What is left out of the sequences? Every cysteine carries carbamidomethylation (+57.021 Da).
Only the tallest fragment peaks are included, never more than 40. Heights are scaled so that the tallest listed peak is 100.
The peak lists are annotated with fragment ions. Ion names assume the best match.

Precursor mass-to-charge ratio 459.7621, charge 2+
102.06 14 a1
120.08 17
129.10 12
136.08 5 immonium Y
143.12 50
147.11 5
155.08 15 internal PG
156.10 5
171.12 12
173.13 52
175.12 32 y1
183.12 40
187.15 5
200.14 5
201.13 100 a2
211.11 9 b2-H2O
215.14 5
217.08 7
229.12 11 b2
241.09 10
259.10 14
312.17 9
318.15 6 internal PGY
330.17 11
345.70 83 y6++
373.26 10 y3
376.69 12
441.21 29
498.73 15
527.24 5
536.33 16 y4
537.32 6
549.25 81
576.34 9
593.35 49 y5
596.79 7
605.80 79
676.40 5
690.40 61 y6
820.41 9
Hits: {"EVPGYVVR": "almost certain, 99%"}
Mass error: +13.7 ppm
Matched intensity: 44%
Bonds covered: 5 of 7
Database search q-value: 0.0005
Residues the ladder does not order: E1-V2

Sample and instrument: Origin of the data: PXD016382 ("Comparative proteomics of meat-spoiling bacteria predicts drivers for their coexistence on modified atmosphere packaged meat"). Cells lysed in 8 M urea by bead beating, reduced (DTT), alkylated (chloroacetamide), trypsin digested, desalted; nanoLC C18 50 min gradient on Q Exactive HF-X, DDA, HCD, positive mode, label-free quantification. Recorded for this sample: material: bacterial cells; medium: meat simulation medium; time: exponential growth phase. Digested with trypsin. Which instrument and fragmentation? Q Exactive HF-X and HCD.